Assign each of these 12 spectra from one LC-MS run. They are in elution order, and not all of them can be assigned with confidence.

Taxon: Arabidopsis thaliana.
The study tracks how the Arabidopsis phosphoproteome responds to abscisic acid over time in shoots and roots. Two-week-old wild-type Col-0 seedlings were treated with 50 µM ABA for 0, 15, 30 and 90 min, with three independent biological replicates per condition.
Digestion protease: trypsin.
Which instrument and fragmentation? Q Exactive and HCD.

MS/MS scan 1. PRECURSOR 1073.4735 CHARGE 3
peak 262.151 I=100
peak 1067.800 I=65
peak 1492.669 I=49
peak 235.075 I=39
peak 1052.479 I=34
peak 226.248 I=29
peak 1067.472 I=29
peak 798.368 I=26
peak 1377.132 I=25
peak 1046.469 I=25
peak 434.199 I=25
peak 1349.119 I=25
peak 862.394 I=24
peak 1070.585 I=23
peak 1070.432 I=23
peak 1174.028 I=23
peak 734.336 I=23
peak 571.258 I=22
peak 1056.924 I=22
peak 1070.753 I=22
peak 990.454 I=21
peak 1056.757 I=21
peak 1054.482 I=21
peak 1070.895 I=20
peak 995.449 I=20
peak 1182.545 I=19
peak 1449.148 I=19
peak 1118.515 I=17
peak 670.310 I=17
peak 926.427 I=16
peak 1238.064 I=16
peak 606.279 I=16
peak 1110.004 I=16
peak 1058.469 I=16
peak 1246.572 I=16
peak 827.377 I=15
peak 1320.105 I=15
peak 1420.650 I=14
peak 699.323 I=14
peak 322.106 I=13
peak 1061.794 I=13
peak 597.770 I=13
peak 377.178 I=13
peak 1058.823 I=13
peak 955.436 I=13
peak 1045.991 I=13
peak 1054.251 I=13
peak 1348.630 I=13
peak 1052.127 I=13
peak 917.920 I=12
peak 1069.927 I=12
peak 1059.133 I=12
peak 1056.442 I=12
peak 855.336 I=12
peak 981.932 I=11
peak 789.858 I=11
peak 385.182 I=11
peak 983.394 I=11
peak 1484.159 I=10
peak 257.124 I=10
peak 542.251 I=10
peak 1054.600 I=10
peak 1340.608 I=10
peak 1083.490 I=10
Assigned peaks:
262.151	y2
1067.800	parent-NH3^3
1492.669	y26^2
235.075	b2
1067.472	parent-H2O^3
798.368	y13^2
1377.132	y23^2
434.199	y4
862.394	y14^2
1174.028	y19-NH3^2
734.336	y12^2
571.258	y5
990.454	y16^2
1054.482	y17^2
995.449	y26^3
1182.545	y19^2
1449.148	y25^2
1118.515	y18^2
670.310	y11^2
926.427	y15^2
1238.064	y20-NH3^2
606.279	y10^2
1110.004	y18-NH3^2
1246.572	y20^2
827.377	y7
1320.105	y21^2
1420.650	y24^2
699.323	y6
322.106	b3
597.770	y10-NH3^2
377.178	y3
955.436	y8
917.920	y15-NH3^2
855.336	b9
981.932	y16-NH3^2
789.858	y13-NH3^2
385.182	int. QQQ
983.394	b10
1484.159	y26-NH3^2
257.124	int. QQ
542.251	y9^2
1083.490	y9
Leading candidate: SM(ox)SGSGGFQQQQQQQQQQQQQQQHGN(deam)SR
Confidence in the match: 99%

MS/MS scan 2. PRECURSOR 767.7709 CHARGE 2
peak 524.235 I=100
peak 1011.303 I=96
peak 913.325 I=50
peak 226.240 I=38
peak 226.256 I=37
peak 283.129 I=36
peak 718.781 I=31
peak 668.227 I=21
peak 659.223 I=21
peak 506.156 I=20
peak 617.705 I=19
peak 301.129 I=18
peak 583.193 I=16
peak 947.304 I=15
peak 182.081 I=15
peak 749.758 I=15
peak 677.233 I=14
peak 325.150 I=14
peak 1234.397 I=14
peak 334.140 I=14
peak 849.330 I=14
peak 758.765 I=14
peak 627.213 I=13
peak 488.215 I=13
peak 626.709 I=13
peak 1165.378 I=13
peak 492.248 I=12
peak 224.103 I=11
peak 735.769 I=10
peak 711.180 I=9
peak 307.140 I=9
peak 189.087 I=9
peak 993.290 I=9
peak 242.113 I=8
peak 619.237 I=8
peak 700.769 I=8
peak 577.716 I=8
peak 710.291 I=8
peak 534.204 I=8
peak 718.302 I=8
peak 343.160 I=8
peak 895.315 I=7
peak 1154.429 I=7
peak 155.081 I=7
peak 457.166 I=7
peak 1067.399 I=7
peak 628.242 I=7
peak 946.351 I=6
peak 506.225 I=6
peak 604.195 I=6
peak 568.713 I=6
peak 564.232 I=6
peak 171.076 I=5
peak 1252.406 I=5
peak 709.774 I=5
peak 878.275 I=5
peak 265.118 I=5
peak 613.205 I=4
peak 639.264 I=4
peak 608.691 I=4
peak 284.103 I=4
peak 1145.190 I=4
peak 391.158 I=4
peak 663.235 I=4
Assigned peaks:
524.235	y5
1011.303	b8
913.325	b8-H3PO4
283.129	y2
718.781	parent-H3PO4^2
668.227	b12-H2O^2
506.156	b8^2
617.705	y11^2
301.129	b2
583.193	b10^2
947.304	b8-CH4SO
182.081	y1
677.233	b12^2
758.765	parent-H2O^2
627.213	b11^2 isotope
626.709	b11^2
1165.378	b10
224.103	int. PGS-H2O
735.769	parent-CH4SO^2
189.087	int. ST
993.290	b8-H2O
242.113	int. PGS
577.716	b11-H3PO4^2
534.204	b10-H3PO4^2
343.160	int. PGST
1154.429	b11-H3PO4
155.081	int. PG
457.166	b8-H3PO4^2
1067.399	b10-H3PO4
628.242	b12-H3PO4^2
506.225	y5-H2O
564.232	b5-H3PO4
171.076	int. ST-H2O
1252.406	b11
265.118	y2-H2O
639.264	y6
Leading candidate: YHGHS(ph)M(ox)SDPGSTY
Confidence in the match: 90%
Other candidates: YHGHSM(ox)S(ph)DPGSTY - 5%

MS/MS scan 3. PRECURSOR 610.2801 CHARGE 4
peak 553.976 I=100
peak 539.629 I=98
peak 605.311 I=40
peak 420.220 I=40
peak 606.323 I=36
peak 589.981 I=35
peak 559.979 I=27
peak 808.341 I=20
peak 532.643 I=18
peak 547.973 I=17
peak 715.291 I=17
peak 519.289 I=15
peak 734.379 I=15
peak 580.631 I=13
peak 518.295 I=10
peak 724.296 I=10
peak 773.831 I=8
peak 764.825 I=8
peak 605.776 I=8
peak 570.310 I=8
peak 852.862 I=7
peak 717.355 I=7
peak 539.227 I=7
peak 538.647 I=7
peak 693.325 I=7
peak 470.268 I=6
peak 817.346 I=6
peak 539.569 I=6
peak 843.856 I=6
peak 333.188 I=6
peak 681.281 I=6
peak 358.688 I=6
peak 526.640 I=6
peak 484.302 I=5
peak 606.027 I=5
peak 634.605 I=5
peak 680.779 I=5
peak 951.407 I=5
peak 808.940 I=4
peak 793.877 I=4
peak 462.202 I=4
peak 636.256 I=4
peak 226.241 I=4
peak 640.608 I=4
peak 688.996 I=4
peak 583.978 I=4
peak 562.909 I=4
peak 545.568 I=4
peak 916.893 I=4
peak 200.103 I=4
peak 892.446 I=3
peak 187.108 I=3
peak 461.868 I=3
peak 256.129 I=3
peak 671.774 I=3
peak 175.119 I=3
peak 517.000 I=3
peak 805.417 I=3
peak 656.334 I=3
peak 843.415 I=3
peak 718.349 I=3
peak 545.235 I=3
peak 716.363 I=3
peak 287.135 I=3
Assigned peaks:
420.220	y4
606.323	y6
808.341	b16-H2O^2
715.291	b14-H2O^2
519.289	y5
734.379	y7
724.296	b14^2
773.831	b15^2
764.825	b15-H2O^2
605.776	parent-H2O^4
852.862	b17^2
717.355	y7-NH3
817.346	b16^2
843.856	b17-H2O^2
333.188	y3
681.281	b13^2 isotope
358.688	y7-H2O^2
606.027	parent-NH3^4
680.779	b13^2
951.407	b19-H2O^2
636.256	b12-H2O^2
640.608	b19^3
545.568	b16^3 isotope
916.893	b18^2
892.446	y9
671.774	b13-H2O^2
175.119	y1
805.417	y8
545.235	b16^3
716.363	y7-H2O
287.135	b6^2
Leading candidate: TKGNN(deam)GDVHS(ph)PTASVSAQSVSSAR
Confidence in the match: 75%
Other candidates: TKGN(deam)NGDVHS(ph)PTASVSAQSVSSAR - 15%

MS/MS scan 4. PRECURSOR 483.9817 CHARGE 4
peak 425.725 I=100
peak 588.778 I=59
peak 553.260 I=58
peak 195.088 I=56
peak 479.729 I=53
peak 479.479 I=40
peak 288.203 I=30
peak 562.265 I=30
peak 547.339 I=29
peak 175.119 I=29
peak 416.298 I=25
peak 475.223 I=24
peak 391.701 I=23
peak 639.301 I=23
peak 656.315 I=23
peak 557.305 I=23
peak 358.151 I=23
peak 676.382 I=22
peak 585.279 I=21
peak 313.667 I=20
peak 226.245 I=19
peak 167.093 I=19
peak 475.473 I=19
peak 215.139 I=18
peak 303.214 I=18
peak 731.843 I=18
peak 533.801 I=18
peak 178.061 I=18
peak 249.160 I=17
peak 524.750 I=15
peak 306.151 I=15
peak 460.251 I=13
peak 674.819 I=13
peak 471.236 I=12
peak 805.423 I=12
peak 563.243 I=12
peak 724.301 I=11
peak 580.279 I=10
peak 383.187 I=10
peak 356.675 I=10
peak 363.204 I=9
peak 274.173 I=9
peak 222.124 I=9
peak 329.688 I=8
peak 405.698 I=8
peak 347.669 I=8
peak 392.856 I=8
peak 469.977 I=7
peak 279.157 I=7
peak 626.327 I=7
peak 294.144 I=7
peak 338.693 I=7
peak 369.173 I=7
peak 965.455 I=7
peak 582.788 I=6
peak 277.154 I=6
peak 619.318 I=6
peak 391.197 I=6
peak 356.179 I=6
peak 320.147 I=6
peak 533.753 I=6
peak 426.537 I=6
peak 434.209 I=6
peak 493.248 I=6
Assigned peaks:
588.778	y10^2
553.260	y9^2
195.088	b2
479.729	parent-NH3^4
479.479	parent-H2O^4
547.339	y4
175.119	y1
416.298	y3
639.301	y11^2
656.315	b6
358.151	b3
676.382	y5
585.279	b5
167.093	a2
303.214	y2
731.843	y13^2
249.160	int. YL-CO
524.750	y8^2
674.819	y12^2
471.236	b4
805.423	y6
580.279	y15^3
274.173	y4^2
329.688	y5-H2O^2
405.698	b8-H2O^2
392.856	y10^3
338.693	y5^2
369.173	y9^3
965.455	y7
277.154	int. YL
391.197	int. YLN
320.147	b6-NH3^2
426.537	y11^3
434.209	b9-H2O^2
Leading candidate: GHYLNATAGT(-h2o)C(cam)EEMIKR
Confidence in the match: 60%
Other candidates: GHYLNAT(-h2o)AGTC(cam)EEMIKR - 10%; GHYLNAT(-h2o)AGTC(cam)EEMLKR - 10%

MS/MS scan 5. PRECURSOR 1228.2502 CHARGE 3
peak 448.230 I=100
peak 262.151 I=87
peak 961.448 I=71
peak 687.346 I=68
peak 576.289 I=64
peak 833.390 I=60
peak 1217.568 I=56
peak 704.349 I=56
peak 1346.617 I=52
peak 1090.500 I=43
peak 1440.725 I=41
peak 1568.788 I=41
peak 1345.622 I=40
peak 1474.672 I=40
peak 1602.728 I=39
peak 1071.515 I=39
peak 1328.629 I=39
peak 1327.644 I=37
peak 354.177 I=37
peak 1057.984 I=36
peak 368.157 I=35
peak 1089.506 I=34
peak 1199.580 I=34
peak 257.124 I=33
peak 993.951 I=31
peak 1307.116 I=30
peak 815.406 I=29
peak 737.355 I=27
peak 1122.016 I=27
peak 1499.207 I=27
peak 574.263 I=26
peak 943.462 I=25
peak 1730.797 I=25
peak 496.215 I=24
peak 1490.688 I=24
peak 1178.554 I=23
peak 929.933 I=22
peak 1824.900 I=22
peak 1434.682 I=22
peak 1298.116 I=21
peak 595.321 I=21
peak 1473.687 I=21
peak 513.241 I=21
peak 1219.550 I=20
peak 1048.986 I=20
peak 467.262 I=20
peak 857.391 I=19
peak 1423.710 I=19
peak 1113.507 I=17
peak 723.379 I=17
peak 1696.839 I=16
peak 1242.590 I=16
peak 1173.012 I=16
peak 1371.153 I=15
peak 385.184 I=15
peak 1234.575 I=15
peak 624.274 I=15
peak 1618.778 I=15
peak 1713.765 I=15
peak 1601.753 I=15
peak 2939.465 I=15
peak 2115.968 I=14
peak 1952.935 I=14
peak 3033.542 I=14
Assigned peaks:
448.230	y3
262.151	y2
961.448	y7
687.346	b6
576.289	y4
833.390	y6
1217.568	y9
704.349	y5
1346.617	y10 isotope
1090.500	y8 isotope
1440.725	b12
1568.788	b13
1345.622	y10
1474.672	y11
1602.728	y12
1071.515	b9
1327.644	b11
354.177	int. PQQ
1057.984	y16^2
1089.506	y8
1199.580	b10
257.124	int. QQ
993.951	y15^2
815.406	b7
1122.016	y17^2
574.263	b5
943.462	b8
1730.797	y13
1178.554	y18^2
929.933	y14^2
1824.900	b15
1434.682	y22^2
595.321	int. PQQIQ
513.241	int. QQQQ
1048.986	y16-H2O^2
467.262	int. PQQI
857.391	y13-NH3^2
1423.710	b12-NH3
1113.507	y17-NH3^2
723.379	int. PQQIQQ
1696.839	b14
1242.590	y19^2
385.184	int. QQQ
1713.765	y13-NH3
Leading candidate: GYPQQIQQQQQLQQQQQQQ(deam)QQQQEQQWSR
Confidence in the match: 40%
Other candidates: GYPQQIQQQQQLQQQQQQQQ(deam)QQQEQQWSR - 30%; GYPQQIQQQQQLQQQQQQ(deam)QQQQQEQQWSR - 25%

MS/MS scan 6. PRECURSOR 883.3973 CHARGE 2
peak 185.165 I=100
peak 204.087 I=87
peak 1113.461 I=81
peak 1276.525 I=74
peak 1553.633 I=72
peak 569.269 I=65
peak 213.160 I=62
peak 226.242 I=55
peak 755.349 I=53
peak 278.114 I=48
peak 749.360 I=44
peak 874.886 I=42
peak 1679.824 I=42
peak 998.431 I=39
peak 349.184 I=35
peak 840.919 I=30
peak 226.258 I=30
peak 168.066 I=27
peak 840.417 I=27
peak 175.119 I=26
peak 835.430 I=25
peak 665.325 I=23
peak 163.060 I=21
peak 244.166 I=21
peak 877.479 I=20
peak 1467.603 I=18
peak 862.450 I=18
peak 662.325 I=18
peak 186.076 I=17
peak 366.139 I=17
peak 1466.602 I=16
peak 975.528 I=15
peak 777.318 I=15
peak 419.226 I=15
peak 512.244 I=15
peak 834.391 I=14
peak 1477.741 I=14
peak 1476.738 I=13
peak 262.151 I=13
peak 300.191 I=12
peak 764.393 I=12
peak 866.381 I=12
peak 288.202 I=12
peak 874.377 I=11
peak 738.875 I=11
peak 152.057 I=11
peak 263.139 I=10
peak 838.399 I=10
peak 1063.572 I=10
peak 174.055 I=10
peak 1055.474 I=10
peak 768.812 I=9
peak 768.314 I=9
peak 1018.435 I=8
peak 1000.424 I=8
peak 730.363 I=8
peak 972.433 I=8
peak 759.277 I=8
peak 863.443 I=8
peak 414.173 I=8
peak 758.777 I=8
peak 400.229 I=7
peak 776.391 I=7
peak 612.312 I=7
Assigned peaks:
185.165	a2
1113.461	y9
1276.525	y10
1553.633	y12
569.269	y5
213.160	b2
755.349	y6
278.114	int. SW(kyn)
874.886	parent-NH3^2
998.431	y8
349.184	y3
175.119	y1
1467.603	y11 isotope
1466.602	y11
777.318	y12^2
512.244	y4
262.151	y2
300.191	b3
866.381	y7-H2O
768.812	y12-NH3^2
768.314	y12-H2O^2
Leading candidate: LVSW(kyn)YDNEWGYSSR
Confidence in the match: 90%

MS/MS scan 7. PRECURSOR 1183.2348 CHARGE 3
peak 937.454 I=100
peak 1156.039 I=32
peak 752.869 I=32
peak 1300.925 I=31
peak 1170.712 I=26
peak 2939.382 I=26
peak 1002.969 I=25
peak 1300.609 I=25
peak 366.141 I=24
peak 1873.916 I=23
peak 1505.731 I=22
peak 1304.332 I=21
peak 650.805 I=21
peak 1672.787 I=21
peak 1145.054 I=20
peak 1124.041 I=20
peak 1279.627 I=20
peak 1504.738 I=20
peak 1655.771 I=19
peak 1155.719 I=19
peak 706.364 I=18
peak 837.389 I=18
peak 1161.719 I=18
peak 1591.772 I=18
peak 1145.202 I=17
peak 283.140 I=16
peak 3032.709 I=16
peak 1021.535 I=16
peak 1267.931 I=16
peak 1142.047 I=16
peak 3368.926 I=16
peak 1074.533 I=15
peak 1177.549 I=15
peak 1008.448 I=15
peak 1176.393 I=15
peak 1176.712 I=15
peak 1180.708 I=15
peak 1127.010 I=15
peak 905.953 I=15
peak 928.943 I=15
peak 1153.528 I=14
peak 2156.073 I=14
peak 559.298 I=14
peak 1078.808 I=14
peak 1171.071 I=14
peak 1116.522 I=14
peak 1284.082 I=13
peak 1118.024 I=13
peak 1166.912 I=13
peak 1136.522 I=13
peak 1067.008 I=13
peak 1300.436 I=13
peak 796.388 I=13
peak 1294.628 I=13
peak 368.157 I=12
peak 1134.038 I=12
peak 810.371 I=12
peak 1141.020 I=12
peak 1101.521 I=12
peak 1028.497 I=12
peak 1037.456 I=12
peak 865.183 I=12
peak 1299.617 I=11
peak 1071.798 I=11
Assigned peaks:
937.454	y16^2
752.869	y12^2
1002.969	y17^2
1300.609	b10
1873.916	y16
1505.731	y12 isotope
1672.787	b13
1279.627	y10
1504.738	y12
1655.771	b13-NH3
706.364	y5
1591.772	y13
283.140	int. PGQ
1008.448	b8-NH3
928.943	y16-NH3^2
1153.528	b9
559.298	y4
1136.522	b9-NH3
1067.008	y18^2
796.388	y13^2
368.157	b3-NH3
Leading candidate: QQQQQQQQQFLQMPGQSPQAQM(ox)NIFQQQR as its M+2 isotope
Confidence in the match: 90%

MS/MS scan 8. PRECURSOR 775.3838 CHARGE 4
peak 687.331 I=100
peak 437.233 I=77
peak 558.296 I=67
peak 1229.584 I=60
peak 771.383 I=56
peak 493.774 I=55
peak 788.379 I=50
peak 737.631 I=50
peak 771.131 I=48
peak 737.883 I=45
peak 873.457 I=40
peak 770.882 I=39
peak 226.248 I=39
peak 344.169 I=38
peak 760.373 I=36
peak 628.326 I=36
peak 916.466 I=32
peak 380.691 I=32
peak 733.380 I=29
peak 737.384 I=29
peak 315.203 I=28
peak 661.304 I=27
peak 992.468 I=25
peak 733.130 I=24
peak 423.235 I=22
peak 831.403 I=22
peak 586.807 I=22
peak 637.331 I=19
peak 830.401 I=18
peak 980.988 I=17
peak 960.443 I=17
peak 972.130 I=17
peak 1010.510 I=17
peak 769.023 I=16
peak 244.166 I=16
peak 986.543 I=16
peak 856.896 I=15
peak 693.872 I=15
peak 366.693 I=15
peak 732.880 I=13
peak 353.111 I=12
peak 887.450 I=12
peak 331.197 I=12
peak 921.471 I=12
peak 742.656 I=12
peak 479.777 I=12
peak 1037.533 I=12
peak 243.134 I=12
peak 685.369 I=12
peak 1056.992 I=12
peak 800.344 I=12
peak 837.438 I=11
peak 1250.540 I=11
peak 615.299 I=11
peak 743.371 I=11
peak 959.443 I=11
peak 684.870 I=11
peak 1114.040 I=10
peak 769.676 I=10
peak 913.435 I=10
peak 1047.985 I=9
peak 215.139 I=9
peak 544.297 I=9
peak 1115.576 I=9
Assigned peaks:
437.233	b8^2
558.296	b10^2
771.383	parent-NH3^4 isotope
493.774	b9^2
771.131	parent-NH3^4
873.457	b8
770.882	parent-H2O^4
760.373	b7
628.326	b12-H2O^2
380.691	b7^2
315.203	y3-H3PO4
661.304	b6
992.468	y19^2
586.807	b11^2
637.331	b12^2
972.130	y27^3
244.166	a3
986.543	b9
856.896	y16^2
693.872	b13^2
243.134	int. LE
685.369	b13-H2O^2 isotope
1056.992	y20^2
684.870	b13-H2O^2
913.435	y17^2
1047.985	y20-H2O^2
215.139	int. TL
1115.576	b10
Leading candidate: ALSDHHVILEGTLLKPNM(ox)VTPGSDSGS(ph)KV
Confidence in the match: 30%
Other candidates: ALSDHHVILEGTLLKPNM(ox)VTPGSDS(ph)GSKV - 25%; ALSDHHVILEGTLLKPNM(ox)VTPGS(ph)DSGSKV - 20%; ALSDHHVILEGTLLKPNM(ox)VT(ph)PGSDSGSKV - 10%

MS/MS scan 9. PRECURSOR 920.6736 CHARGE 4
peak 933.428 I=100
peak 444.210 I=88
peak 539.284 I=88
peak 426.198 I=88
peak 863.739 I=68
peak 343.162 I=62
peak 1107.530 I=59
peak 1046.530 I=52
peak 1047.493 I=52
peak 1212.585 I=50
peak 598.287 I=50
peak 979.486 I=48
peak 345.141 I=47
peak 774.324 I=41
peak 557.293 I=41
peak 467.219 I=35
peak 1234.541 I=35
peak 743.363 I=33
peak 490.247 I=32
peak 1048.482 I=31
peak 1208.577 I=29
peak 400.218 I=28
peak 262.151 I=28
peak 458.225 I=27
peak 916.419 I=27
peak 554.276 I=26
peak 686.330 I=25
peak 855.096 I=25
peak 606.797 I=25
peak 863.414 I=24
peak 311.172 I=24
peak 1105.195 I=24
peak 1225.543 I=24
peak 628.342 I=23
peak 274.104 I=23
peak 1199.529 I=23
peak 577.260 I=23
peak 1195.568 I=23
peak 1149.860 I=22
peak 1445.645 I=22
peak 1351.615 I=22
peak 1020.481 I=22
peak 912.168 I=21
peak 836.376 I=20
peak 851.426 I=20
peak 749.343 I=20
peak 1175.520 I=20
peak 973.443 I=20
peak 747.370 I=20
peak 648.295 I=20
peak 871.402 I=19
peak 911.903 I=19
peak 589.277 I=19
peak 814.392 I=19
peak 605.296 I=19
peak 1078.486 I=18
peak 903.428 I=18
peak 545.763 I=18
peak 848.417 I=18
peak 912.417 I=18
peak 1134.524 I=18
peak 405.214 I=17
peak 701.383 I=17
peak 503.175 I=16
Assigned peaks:
444.210	b4
539.284	b5-H2O
426.198	b4-H2O
343.162	b3
1212.585	y12
598.287	y12-NH3^2
345.141	y3-NH3
774.324	y7
557.293	b5
1234.541	b22^2
400.218	int. KEAA
916.419	parent-NH3^4
606.797	y12^2
311.172	int. AAPA
1225.543	b22-H2O^2
1195.568	y12-NH3
747.370	b6
848.417	b7
405.214	int. TLW(kyn)
Leading candidate: DNLTLW(kyn)TSDM(ox)QDDVADDIKEAAPAAAKPADEQQS
Confidence in the match: 40%

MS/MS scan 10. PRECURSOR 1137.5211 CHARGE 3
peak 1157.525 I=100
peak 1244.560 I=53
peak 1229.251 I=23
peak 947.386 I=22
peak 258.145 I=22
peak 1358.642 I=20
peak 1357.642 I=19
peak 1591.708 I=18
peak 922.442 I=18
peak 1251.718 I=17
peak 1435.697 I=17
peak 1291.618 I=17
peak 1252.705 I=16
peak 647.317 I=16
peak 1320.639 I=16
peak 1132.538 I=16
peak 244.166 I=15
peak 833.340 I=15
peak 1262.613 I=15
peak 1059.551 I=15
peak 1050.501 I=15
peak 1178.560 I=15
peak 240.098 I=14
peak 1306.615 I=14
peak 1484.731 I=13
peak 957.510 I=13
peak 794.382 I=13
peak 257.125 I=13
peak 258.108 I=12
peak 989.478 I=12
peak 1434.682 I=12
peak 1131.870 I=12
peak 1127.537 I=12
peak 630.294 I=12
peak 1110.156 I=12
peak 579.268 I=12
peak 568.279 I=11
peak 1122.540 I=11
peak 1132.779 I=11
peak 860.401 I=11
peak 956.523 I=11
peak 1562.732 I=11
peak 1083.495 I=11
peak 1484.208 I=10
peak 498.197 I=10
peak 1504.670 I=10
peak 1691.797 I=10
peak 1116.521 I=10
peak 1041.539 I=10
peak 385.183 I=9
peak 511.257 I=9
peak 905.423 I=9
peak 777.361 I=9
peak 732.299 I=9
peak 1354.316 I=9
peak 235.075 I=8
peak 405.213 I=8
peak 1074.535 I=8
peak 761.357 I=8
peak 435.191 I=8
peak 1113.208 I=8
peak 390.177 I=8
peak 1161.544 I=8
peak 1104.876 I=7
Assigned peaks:
1157.525	y10
1244.560	y11
947.386	y8
258.145	b3
1358.642	y12 isotope
1357.642	y12
1591.708	y14
922.442	b8
1435.697	b12 isotope
647.317	b6
244.166	y2
833.340	y7
1059.551	y10-H3PO4
1050.501	b9
1178.560	b10
1306.615	b11
794.382	b7
257.125	int. QQ
1434.682	b12
630.294	b6-NH3
579.268	y10^2
860.401	y15^2
1562.732	b13
498.197	y4
1504.670	y13
1116.521	y19^2
385.183	int. QQQ
905.423	b8-NH3
777.361	b7-NH3
732.299	y6
235.075	int. SM(ox)
405.213	b4
435.191	int. SM(ox)LS
390.177	int. FNQ
1161.544	b10-NH3
Leading candidate: SAVFNQFQQQQQQQQSM(ox)LSPINTSFSS(ph)PK as its M+1 isotope
Confidence in the match: 75%
Other candidates: SAVFNQFQQQQQQQQSM(ox)LSPINTSFS(ph)SPK as its M+1 isotope - 20%

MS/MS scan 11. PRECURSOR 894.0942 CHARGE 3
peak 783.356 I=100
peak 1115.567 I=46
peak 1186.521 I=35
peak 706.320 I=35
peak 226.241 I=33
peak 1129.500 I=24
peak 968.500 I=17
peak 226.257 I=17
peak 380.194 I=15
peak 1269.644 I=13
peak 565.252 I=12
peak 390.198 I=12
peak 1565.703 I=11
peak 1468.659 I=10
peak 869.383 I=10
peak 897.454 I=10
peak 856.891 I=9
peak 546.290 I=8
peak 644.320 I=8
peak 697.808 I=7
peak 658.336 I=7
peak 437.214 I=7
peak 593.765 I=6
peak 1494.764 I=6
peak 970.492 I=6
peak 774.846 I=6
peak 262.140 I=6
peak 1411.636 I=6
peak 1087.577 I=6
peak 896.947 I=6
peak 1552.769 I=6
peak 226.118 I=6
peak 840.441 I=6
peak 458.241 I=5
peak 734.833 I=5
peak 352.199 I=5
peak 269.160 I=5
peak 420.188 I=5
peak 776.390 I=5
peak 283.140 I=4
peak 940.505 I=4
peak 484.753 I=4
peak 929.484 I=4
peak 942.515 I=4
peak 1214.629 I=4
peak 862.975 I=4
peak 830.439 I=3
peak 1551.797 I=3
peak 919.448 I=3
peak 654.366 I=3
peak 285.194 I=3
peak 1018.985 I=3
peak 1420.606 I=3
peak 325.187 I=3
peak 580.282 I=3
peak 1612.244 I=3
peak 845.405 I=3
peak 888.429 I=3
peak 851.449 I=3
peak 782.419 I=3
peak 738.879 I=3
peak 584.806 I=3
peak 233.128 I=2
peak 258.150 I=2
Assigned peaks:
783.356	y15^2
1115.567	b10
1186.521	y11
706.320	y7
1129.500	y10
968.500	b9
380.194	int. PGPQ
1269.644	b12
565.252	y10^2
390.198	y4
1565.703	y15
1468.659	y14
869.383	y8
856.891	y16^2
546.290	y6
644.320	b5
697.808	y13-NH3^2
437.214	int. PGPQG
593.765	y11^2
1494.764	b14
774.846	y15-NH3^2
262.140	y2
1411.636	y13
1087.577	a10
226.118	int. PQ
840.441	b7
458.241	b4
734.833	y14^2
283.140	int. GPQ
940.505	a9
1018.985	y20^2
325.187	int. PVGA
Leading candidate: W(kyn)PLGWPVGAFPGPQGPYYC(cam)GVGADK
Confidence in the match: 65%
Other candidates: WPLGW(kyn)PVGAFPGPQGPYYC(cam)GVGADK - 20%

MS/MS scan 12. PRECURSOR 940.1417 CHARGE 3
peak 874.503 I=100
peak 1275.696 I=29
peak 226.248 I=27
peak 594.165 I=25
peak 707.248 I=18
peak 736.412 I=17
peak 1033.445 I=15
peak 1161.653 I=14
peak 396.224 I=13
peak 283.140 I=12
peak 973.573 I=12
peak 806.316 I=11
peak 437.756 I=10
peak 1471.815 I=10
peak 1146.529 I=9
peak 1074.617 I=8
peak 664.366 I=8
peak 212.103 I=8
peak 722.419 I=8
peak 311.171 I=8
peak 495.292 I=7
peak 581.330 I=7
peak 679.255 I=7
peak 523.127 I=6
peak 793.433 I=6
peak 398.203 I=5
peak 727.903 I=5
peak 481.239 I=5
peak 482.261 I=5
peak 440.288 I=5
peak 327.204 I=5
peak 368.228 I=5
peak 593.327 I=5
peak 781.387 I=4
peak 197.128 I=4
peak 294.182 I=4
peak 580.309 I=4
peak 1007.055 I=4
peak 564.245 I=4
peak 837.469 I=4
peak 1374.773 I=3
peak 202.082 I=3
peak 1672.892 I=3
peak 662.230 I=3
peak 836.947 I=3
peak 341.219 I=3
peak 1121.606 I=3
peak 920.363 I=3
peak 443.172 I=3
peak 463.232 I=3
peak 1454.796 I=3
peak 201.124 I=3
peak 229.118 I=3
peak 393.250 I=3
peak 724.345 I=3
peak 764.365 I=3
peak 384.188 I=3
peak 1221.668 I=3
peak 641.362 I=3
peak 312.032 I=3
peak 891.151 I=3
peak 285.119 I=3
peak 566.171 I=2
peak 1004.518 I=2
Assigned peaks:
874.503	y8
1275.696	y12
594.165	b5
707.248	b6
736.412	y14^2
1033.445	b9
1161.653	y11
396.224	int. PNAI
283.140	int. PNA
973.573	y9
806.316	b7
437.756	y8^2
1471.815	y14
1146.529	b10
1074.617	y10
664.366	y6
212.103	int. PN
311.171	int. NPV
495.292	int. PNAIV
581.330	y11^2
679.255	a6
523.127	b4
793.433	y15^2
398.203	int. SNPV
727.903	y14-NH3^2
482.261	int. PIAAE
440.288	int. IVNL
327.204	int. IVN
593.327	y5
197.128	y3^2
294.182	y2
1007.055	y19^2
1374.773	y13
202.082	int. SN
1672.892	y16
836.947	y16^2
341.219	int. NLI
920.363	b8
443.172	int. C(cam)PNA
1454.796	y14-NH3
201.124	int. IS
229.118	int. EV
393.250	y3
312.032	b2
566.171	a5
Leading candidate: C(triox)C(cam)PNAIVNLISNPVNSTVPIAAEVFK
Confidence in the match: 90%